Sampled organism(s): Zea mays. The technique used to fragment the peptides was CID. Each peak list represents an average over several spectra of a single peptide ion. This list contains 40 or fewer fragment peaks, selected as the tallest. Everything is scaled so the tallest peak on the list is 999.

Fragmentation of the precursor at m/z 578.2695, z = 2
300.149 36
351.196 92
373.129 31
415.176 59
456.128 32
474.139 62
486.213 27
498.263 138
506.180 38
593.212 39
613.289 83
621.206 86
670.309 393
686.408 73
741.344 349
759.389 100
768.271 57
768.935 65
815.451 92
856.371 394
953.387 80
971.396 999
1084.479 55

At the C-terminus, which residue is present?
That is lysine (K).

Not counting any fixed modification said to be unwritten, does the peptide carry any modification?
No, none.

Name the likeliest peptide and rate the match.
ALDDAGDFFGK (0.99)

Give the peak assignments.
351.20 [y3], 498.26 [y4], 613.29 [y5], 670.31 [y6], 741.34 [y7], 856.37 [y8], 971.40 [y9], 1084.48 [y10], 300.15 [b3], 415.18 [b4], 486.21 [b5], 953.39 [y9-H2O]